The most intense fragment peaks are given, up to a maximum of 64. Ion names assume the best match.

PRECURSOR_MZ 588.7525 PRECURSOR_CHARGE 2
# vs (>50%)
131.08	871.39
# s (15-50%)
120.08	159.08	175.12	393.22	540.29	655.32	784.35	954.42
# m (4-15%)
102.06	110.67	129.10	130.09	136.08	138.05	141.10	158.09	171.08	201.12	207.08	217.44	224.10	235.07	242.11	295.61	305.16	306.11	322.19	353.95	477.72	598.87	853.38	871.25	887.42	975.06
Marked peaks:
  175.12 y1 +R
  322.19 y2 +F
  393.22 y3 +A
  540.29 y4 +F
  655.32 y5 +D
  871.39 y7 +SE
  159.08 b2 +SA
  306.11 b3 +M[+15.9949]
  158.09 y1-NH3
  305.16 y2-NH3
  853.38 y7-H2O
  242.11 b3-CH4SO
  131.08 a2
  207.08 internal M[+15.9949]S-CO
  235.07 internal M[+15.9949]S
  102.06 imm. E
  120.08 imm. F
Interpretation: SAM[+15.9949]SEDFAFR 0.99
Mods: oxidation on M3; Calculated mass: 1175.4917 Da; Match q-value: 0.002; Measured neutral mass: 1175.490 Da; Termini: one end was not made by the enzyme; Residues the ladder does not order: S1-A2, S4-E5

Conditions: The study covers Physcomitrium patens and Arabidopsis thaliana. The protease here was trypsin. MS/MS acquired on Q Exactive.